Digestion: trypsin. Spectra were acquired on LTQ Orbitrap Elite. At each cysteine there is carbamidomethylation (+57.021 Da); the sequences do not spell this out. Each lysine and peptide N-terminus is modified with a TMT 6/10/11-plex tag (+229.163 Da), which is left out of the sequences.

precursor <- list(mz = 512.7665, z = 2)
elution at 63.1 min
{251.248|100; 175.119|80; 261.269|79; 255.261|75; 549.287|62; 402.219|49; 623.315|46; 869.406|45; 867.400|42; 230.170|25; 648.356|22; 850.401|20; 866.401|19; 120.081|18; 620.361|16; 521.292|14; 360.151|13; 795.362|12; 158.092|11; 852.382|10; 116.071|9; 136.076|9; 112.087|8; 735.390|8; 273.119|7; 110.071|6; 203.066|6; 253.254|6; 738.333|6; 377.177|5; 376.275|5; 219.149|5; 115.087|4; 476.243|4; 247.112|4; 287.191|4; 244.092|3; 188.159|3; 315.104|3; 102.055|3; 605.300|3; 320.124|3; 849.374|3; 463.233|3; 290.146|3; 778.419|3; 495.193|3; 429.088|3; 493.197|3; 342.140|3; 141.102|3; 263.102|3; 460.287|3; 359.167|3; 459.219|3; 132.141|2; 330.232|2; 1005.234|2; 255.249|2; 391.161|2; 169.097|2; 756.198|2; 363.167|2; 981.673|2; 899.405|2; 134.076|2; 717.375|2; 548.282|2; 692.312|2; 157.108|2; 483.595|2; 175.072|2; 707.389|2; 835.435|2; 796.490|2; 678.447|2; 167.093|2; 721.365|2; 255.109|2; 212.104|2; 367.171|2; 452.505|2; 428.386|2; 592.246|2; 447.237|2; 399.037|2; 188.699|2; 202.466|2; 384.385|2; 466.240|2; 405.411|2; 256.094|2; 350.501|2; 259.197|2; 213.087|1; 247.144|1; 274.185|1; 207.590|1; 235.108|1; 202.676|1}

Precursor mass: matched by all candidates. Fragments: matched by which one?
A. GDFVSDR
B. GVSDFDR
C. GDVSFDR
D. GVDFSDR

Option A.

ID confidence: confident
Identified fragments: 112.087 [imm R-NH3], 120.081 [imm F], 157.108 [y1-H2O], 158.092 [y1-NH3], 175.119 [y1], 230.170 [whole tag], 259.197 [a1], 273.119 [y2-NH3], 287.191 [b1], 290.146 [y2], 359.167 [y3-H2O], 360.151 [y3-NH3], 377.177 [y3], 402.219 [b2], 459.219 [y4-NH3], 476.243 [y4], 521.292 [a3], 549.287 [b3], 605.300 [y5-H2O], 620.361 [a4], 623.315 [y5], 648.356 [b4], 707.389 [a5], 717.375 [b5-H2O], 735.390 [b5], 738.333 [y6]